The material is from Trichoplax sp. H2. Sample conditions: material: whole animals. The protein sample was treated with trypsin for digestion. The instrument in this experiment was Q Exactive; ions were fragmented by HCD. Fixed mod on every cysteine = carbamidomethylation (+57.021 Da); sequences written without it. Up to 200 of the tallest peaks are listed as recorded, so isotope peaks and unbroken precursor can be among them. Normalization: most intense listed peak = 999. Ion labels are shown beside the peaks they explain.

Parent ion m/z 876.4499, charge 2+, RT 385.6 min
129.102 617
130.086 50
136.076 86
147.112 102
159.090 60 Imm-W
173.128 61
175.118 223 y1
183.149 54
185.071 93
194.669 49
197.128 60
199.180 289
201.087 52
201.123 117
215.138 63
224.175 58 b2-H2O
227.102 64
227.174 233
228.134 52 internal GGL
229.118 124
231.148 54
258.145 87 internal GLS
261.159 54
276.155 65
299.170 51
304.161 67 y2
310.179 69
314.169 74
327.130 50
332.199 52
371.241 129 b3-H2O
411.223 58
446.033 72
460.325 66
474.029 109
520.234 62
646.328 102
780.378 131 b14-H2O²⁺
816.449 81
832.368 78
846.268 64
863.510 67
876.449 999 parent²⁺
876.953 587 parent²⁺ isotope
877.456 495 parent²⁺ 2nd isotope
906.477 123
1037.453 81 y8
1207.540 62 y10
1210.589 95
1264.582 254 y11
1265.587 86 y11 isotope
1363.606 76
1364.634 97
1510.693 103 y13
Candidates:
1. KLFVGGLSWETTEER (90%)
Modified residues: none | Formula: C79H122N20O25 | Share of listed intensity explained: 48% | Cleavages seen: 6 of 14 | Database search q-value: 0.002 | Residues the ladder does not order: K1-L2, F3-V4, G6-L7, S8-E13